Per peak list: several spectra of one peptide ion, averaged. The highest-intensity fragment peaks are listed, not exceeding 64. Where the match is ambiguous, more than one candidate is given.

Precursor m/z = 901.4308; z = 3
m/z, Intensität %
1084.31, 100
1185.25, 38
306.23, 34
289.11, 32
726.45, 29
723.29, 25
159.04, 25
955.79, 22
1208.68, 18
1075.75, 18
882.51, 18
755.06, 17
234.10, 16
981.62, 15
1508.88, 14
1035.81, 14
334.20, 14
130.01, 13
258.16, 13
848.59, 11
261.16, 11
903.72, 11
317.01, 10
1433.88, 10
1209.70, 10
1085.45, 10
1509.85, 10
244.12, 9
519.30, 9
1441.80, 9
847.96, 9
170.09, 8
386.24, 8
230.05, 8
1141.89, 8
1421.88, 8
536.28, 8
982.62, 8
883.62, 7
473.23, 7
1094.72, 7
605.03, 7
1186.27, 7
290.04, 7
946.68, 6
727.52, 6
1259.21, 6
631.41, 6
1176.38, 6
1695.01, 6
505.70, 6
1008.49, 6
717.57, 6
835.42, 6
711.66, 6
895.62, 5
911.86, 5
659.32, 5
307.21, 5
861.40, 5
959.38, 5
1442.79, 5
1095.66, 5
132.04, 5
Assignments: 726.45 is y7, 882.51 is y8 +R, 981.62 is y9 +V, 1094.72 is y10 +I, 1208.68 is y11 +N, 605.03 is y11^2, 1421.88 is y13 +NV, 711.66 is y13^2, 1508.88 is y14 +S, 755.06 is y14^2, 1695.01 is y15 +W, 847.96 is y15^2, 955.79 is y17^2 +SQ, 1035.81 is y18^2 +C[+57.0215], 1084.31 is y19^2 +P, 723.29 is y19^3, 1141.89 is y20^2 +D, 1185.25 is y21^2 +S, 334.20 is b2 +WF, 536.28 is b4 +SD, 1008.49 is b8, 861.40 is b14^2, 258.16 is y2-H2O, 946.68 is y17-H2O^2, 306.23 is a2, 895.62 is prec-H2O^3, 159.04 is imm W, 727.52 is y7 M+1, 883.62 is y8 M+1, 982.62 is y9 M+1, 1095.66 is y10 M+1, 1209.70 is y11 M+1, 1509.85 is y14 M+1
Ranked matches: {"WFSDPC[+57.0215]SQWSNVNIVRPGPQAEK": "99%"}
Modifications: carbamidomethylation on C6
Monoisotopic mass: 2701.2707 Da

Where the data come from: The sample was prepared from Zea mays. Fragmentation: HCD. Low-resolution MS/MS; allow 0.5 m/z on fragment masses.